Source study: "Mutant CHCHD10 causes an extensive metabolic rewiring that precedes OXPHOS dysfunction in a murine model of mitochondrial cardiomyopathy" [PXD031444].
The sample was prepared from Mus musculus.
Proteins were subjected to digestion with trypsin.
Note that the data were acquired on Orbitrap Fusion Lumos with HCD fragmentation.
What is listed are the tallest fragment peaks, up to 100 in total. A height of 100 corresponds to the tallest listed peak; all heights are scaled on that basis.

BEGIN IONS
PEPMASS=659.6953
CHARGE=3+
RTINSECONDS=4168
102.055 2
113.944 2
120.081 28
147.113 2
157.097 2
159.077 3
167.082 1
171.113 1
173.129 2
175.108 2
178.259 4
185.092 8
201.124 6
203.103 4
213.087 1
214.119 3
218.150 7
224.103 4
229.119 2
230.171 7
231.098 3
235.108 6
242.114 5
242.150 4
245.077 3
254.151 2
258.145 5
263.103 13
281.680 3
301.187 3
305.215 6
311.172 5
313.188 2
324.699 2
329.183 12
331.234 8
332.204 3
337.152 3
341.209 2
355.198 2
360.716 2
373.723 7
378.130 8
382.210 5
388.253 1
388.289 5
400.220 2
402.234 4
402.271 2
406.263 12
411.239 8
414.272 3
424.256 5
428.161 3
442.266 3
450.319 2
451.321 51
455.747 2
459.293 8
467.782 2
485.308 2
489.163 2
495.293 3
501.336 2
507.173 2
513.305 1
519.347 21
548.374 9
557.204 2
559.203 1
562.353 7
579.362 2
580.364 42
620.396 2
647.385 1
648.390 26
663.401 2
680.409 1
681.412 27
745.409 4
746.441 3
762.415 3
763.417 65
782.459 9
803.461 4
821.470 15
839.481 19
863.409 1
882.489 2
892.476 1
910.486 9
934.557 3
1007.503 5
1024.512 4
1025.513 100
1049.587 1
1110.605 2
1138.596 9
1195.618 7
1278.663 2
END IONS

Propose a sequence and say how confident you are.
[+304.2071]-TLEDFDLGTTEK[+304.2071]
ID confidence: 99%
Alternatives: none in contention

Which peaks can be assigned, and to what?
y_1 451.321 | y_2 580.364 | y_3 681.412 | y_3++ 341.209 | y_4 782.459 | y_5 839.481 | b_1 406.263 | b_2 519.347 | b_3 648.390 | b_4 763.417 | b_5 910.486 | b_6 1025.513 | b_7 1138.596 | b_8 1195.618 | y_2-H2O 562.353 | y_2-H2O++ 281.680 | y_3-H2O 663.401 | y_3-H2O++ 332.204 | y_5-H2O 821.470 | y_5-H2O++ 411.239 | y_6-H2O 934.557 | y_6-H2O++ 467.782 | y_7-H2O 1049.587 | b_2-H2O 501.336 | b_4-H2O 745.409 | b_5-H2O 892.476 | b_6-H2O 1007.503 | b_9-H2O 1278.663 | a_3 620.396 | a_5 882.489 | a_7 1110.605 | internal-GT 159.077 | internal-LG 171.113 | internal-TT-CO 175.108 | internal-TT-H2O 185.092 | internal-DL-CO 201.124 | internal-TT 203.103 | internal-TE-H2O 213.087 | internal-DL 229.119 | internal-TE 231.098 | internal-DF-CO 235.108 | internal-ED 245.077 | internal-DF 263.103 | internal-DFD 378.130 | internal-EDFD 507.173 | imm. E 102.055 | imm. F 120.081 | tag ion 305.215

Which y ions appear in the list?
y1, y2, y3, y4 and y5.